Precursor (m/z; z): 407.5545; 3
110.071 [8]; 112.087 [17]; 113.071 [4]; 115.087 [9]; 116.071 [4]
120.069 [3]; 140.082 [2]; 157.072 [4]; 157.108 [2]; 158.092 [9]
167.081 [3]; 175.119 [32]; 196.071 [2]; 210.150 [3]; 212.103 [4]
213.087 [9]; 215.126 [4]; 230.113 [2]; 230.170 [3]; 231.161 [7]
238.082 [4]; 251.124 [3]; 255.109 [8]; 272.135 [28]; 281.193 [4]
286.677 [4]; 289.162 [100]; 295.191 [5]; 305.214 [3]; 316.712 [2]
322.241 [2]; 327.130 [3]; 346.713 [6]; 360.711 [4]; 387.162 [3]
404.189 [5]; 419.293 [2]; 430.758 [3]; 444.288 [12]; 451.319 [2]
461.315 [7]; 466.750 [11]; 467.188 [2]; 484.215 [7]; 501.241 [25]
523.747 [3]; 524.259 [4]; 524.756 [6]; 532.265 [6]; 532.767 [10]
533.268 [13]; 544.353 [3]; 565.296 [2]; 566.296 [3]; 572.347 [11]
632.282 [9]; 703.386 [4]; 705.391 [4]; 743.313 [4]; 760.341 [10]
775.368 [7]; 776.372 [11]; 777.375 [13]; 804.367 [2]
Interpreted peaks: 175.119 -> y(1) +R, 289.162 -> y(2) +N, 404.189 -> y(3) +D, 501.241 -> y(4) +P, 251.124 -> y(4)^2, 632.282 -> y(5) +M, 760.341 -> y(6) +Q, 461.315 -> b(1) +[TMTpro]-R, 231.161 -> b(1)^2, 295.191 -> b(2)^2 +Q, 360.711 -> b(3)^2 +M, 466.750 -> b(5)^2 +PD, 157.108 -> y(1)-18, 158.092 -> y(1)-17, 272.135 -> y(2)-17, 387.162 -> y(3)-17, 484.215 -> y(4)-17, 743.313 -> y(6)-17, 572.347 -> b(2)-17, 286.677 -> b(2)-17^2, 703.386 -> b(3)-17, 213.087 -> internal-PD, 327.130 -> internal-PDN, 112.087 -> imm R-17, 305.214 -> cleaved tag
Matches:
* [TMTpro]-RQMPDNR [high]
Modified residues: a TMTpro tag on the N-terminus; Monoisotopic mass: 1219.6416 Da; Precursor mass error: +0.0 ppm; Matched intensity: 63%; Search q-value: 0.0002; Protein match: Septin-7 (SEPTIN7, Q16181); Protein's organism: Homo sapiens

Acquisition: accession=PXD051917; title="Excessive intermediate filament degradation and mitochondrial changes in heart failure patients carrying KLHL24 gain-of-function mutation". Sample species: Homo sapiens. Cardiomyocytes were lysed in SDS, reduced, alkylated, digested with trypsin, labelled with TMTpro, pooled and split into 20 high-pH fractions. FFPE heart tissue was digested label-free. Both were run on nanoLC C18 with Orbitrap Exploris 480 DDA. The digesting enzyme was trypsin. These are HCD spectra acquired on Orbitrap Exploris 480.